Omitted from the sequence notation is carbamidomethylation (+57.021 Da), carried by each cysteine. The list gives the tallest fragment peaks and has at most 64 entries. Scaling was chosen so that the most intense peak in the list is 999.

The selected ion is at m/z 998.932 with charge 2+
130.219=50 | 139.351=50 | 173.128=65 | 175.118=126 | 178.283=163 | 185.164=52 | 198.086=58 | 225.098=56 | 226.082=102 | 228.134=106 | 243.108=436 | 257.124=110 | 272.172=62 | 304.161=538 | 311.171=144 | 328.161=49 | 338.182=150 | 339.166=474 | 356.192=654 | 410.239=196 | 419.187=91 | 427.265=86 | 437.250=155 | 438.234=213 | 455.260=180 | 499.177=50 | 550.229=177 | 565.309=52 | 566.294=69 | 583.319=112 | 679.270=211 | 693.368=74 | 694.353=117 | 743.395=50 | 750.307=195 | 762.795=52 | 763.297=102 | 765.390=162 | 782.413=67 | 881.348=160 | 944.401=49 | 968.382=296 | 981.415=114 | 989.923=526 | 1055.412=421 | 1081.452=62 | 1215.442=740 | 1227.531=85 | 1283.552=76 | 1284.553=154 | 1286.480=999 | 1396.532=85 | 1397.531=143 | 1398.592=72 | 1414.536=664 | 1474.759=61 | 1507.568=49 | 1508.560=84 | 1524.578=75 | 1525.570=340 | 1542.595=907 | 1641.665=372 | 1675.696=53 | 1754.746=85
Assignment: QNLVQQACSSMAEMDER - confident
PTMs: only the fixed ones
Molecular formula: C77H129N25O31S3
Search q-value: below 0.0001
Source protein: E3 ubiquitin-protein ligase LRSAM1 (LRSAM1, Q6UWE0)
Residues: 411-427
Protein's organism: Homo sapiens
Measured neutral mass: 1995.849 Da
Peak annotations: 175.118 y1+, 304.161 y2+, 419.187 y3+, 550.229 y4+, 679.270 y5+, 750.307 y6+, 881.348 y7+, 968.382 y8+, 1055.412 y9+, 1215.442 y10+, 1286.480 y11+, 1414.536 y12+, 1542.595 y13+, 1641.665 y14+, 1754.746 y15+, 243.108 b2+, 356.192 b3+, 455.260 b4+, 583.319 b5+, 782.413 b7+, 1396.532 y12-H2O+, 1524.578 y13-H2O+, 1525.570 y13-NH3+, 762.795 y13-H2O++, 225.098 b2-H2O+, 226.082 b2-NH3+, 338.182 b3-H2O+, 339.166 b3-NH3+, 437.250 b4-H2O+, 438.234 b4-NH3+, 565.309 b5-H2O+, 566.294 b5-NH3+, 693.368 b6-H2O+, 694.353 b6-NH3+, 765.390 b7-NH3+, 1675.696 b15-H2O+, 427.265 a4+, 989.923 p-H2O++, 228.134 int(NL), 257.124 int(QQ), 328.161 int(QQA), 1397.531 y12-H2O+ isotope

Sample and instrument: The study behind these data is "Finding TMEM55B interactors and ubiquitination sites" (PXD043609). organism=Homo sapiens. Recorded for this sample: strain: U2OS; material: cells; genotype: overexpression of TMEM55B-GFP; extract: GFP immunoprecipitation, gel bands. Digest: trypsin. These are HCD spectra acquired on Orbitrap Fusion Lumos.